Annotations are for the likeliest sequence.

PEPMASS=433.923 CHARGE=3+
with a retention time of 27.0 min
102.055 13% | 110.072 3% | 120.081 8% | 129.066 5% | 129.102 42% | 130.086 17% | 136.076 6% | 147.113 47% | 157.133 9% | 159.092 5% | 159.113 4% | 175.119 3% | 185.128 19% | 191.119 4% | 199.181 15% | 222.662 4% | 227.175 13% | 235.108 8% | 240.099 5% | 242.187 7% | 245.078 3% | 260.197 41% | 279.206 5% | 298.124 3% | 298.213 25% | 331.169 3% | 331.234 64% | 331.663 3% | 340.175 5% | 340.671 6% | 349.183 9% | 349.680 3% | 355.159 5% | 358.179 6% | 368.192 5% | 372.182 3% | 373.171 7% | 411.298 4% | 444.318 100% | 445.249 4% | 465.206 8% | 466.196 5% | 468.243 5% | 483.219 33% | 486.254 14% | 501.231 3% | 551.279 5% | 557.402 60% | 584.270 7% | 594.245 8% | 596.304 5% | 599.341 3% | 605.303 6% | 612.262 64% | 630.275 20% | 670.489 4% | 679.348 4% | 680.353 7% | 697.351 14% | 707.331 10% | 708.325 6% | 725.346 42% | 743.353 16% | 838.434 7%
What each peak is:
* 102.055 = a1
* 129.102 = y1-H2O
* 130.086 = y1-NH3
* 147.113 = y1
* 157.133 = int(IA-CO)
* 185.128 = int(IA)
* 199.181 = int(II-CO)
* 222.662 = y4^2
* 227.175 = int(II)
* 240.099 = b2-H2O
* 242.187 = y2-H2O
* 245.078 = int(DE)
* 260.197 = y2
* 279.206 = y5^2
* 298.213 = int(IIA)
* 331.234 = y3
* 355.159 = int(KDE-H2O)
* 368.192 = b3-H2O
* 372.182 = b6^2
* 373.171 = int(KDE)
* 411.298 = int(IIIA)
* 444.318 = y4
* 483.219 = b4-H2O
* 486.254 = int(KDEI)
* 501.231 = b4
* 557.402 = y5
* 612.262 = b5-H2O
* 630.275 = b5
* 670.489 = y6
* 725.346 = b6-H2O
* 743.353 = b6
* 838.434 = b7-H2O
Best match: EQKDEIIIALK
Estimated probability: 99%
Formula: C58H102N14O19 | Calculated mass: 1298.7446 Da | Explained intensity: 80% | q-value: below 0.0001 | Precursor neutral mass: 1298.747 Da | Residues the ladder does not order: E1-D4

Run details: The study's record names Cellulophaga lytica and Pseudosulfitobacter pseudonitzschiae. Sample conditions: material: cells from agar colonies; medium: RMAR agar (1.2% agar). Digest: trypsin. Instrument and fragmentation method: Orbitrap Exploris 480, HCD.